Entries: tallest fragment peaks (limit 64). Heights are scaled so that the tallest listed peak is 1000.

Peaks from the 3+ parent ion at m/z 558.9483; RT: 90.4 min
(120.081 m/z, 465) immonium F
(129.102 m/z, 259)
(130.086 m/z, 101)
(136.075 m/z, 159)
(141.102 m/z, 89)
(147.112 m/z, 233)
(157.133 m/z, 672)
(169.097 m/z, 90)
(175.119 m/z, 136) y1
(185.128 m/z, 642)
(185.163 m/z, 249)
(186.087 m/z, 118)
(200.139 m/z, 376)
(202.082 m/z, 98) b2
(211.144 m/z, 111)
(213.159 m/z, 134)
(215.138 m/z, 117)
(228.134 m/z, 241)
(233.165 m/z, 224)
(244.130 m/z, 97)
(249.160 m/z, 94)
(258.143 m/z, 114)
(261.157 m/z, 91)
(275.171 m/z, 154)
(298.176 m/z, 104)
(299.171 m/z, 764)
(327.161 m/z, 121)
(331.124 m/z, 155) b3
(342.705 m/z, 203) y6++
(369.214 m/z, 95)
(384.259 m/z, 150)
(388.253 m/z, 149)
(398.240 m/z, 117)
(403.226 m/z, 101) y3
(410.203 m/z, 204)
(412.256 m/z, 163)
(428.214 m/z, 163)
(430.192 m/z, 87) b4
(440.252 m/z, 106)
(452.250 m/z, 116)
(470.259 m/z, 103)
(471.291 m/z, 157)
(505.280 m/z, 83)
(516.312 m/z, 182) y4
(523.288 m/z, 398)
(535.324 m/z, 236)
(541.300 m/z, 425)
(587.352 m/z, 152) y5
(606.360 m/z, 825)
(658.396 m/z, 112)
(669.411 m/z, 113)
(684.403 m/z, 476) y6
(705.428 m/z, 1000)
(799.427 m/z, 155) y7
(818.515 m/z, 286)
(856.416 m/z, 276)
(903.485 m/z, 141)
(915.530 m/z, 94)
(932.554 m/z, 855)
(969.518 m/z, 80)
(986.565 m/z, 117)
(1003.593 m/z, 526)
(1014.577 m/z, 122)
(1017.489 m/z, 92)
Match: SNEVFEGIDPALIDR - 99%
Modifications: none
Elemental formula: C73H115N19O26
Monoisotopic mass: 1673.8261 Da
Share of listed intensity explained: 15%
Bond coverage: 9 of 14
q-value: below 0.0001
Measured neutral mass: 1673.823 Da
Order taken from the database: S1-N2, F5-I8, I13-D14
Probably co-isolated: IANLVAFLQK/2 at m/z 558.84, with y1 147.11, b2 185.13, y2 275.17, b3 299.17, y3 388.25, b4 412.26, y4 535.32, y5 606.36, y6 705.43, y7 818.52, y8 932.55, y9 1003.59

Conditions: Proteins were digested with trypsin. For these measurements the instrument was Orbitrap Exploris 480 and fragmentation was done by HCD.